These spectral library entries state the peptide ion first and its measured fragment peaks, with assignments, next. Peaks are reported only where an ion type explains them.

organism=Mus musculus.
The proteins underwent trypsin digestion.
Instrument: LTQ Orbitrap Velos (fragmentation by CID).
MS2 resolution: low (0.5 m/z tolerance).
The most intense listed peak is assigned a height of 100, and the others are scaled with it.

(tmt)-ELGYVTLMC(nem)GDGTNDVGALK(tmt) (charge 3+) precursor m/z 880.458
376.23 38 y1
377.33 7 y1 M+1
489.42 26 y2
490.44 11 y2 M+1
560.36 10 y3
568.92 9 b8 2+
617.42 65 y4
618.39 22 y4 M+1
692.31 7 b4
716.44 14 y5
743.52 11 y12-H2O 2+
752.51 11 y12 2+
791.54 24 b5
792.39 10 b5 M+1
848.17 15 b13 2+
892.45 14 b6
945.39 15 y7
946.56 8 y7 M+1
962.79 24 b15 2+
987.48 10 b7-H2O
1005.59 36 b7
1006.56 21 b7 M+1
1076.31 76 b18 2+
1103.50 8 y9
1133.01 100 b19 2+
1136.61 25 b8
1137.59 22 b8 M+1
1275.64 10 y11
1364.64 11 b9
1365.68 6 b9 M+1
1536.74 5 b11
Estimated confidence: 99%

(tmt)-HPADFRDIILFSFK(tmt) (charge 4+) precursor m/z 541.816
376.29 23 y1
377.29 2 y1 M+1
470.07 18 b10 3+
492.60 21 y6 2+
505.46 100 y2-H2O
519.09 15 b11 3+
523.31 17 y2
524.38 4 y2 M+1
591.16 11 b8 2+ or b13-H2O 3+
610.41 16 y3
611.39 3 y3 M+1
647.92 24 b9 2+
650.28 6 b4
651.38 1 b4 M+1
704.57 68 b10 2+
739.40 2 y4-H2O
757.42 4 y4
758.39 2 y4 M+1
777.85 20 b11 2+
812.48 16 b12-H2O 2+
Estimated confidence: 99%

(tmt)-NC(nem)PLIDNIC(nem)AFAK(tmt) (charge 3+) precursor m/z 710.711
376.24 45 y1
377.26 5 y1 M+1
447.26 65 y2
448.24 25 y2 M+1
562.91 15 b7 2+
576.35 6 y3-H2O
594.38 50 y3
595.36 10 y3 M+1
619.43 100 b8 2+
665.40 17 y4
666.36 7 y4 M+1
733.44 41 b9 2+
768.91 80 b10 2+
782.41 10 b4
842.51 83 b11 2+
878.01 94 b12 2+
893.43 48 y5
894.47 15 y5 M+1
895.41 18 b5
896.43 6 b5 M+1
1124.49 19 b7
1125.58 5 b7 M+1
1237.53 16 b8
1238.53 4 b8 M+1
Estimated confidence: 99%

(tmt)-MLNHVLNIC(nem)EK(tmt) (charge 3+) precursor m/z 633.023
363.40 78 b4 2+
376.27 12 y1
412.91 81 b5 2+
469.54 45 b6 2+
505.27 21 y2
506.28 6 y2 M+1
526.24 48 b7 2+
583.14 100 b8 2+
588.29 20 b3
589.29 9 b3 M+1
697.22 18 b9 2+
708.37 3 b4-NH3
715.35 3 y3-H2O
725.41 22 b4
726.37 11 b4 M+1
733.39 67 y3
734.35 36 y3 M+1
761.64 13 b10 2+
824.45 7 b5
846.43 19 y4
847.43 12 y4 M+1
937.52 2 b6
960.47 33 y5
961.42 25 y5 M+1
1073.45 27 y6
Estimated confidence: 99%

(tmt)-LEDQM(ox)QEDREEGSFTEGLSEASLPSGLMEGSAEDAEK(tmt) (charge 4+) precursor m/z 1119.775
376.31 6 y1
505.36 4 y2
576.39 4 y3
691.33 6 y4
825.24 9 b11 2+ or y14 2+
891.46 7 y6
1035.63 8 y8
1085.55 16 b16 2+
1164.53 4 y9
1170.31 24 b18 2+
1295.62 8 y10
1314.20 15 b21 2+
1348.76 9 b22-H2O 2+
1357.67 12 b22 2+
1405.24 13 b23-H2O 2+
1414.17 100 b23 2+
1649.76 7 y14
Estimated confidence: 99%

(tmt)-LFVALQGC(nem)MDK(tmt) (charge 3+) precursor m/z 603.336
311.69 5 y3 2+
376.27 45 y1
377.30 6 y1 M+1
387.28 43 b5 2+
425.77 23 y4 2+
451.39 17 b6 2+
454.30 27 y5 2+
479.89 65 b7 2+
490.35 9 b2
491.32 100 y2
492.25 12 y2 M+1
509.19 8 y6-H2O 2+
518.14 28 y6 2+
574.76 12 y7 2+
589.42 16 b3
590.36 3 b3 M+1
593.89 57 b8 2+
597.46 8 parent-H2O 3+
622.32 58 y3
623.32 7 y3 M+1
659.27 31 b9 2+
660.32 87 b4 or y9 2+
716.99 16 b10 2+
773.47 43 b5
774.45 7 b5 M+1
832.41 2 y4-H2O
850.36 20 y4
851.32 4 y4 M+1
901.52 48 b6
902.54 11 b6 M+1
907.40 62 y5
908.36 12 y5 M+1
958.59 29 b7
959.62 7 b7 M+1
1035.50 5 y6
1186.54 15 b8
1187.63 5 b8 M+1
Estimated confidence: 99%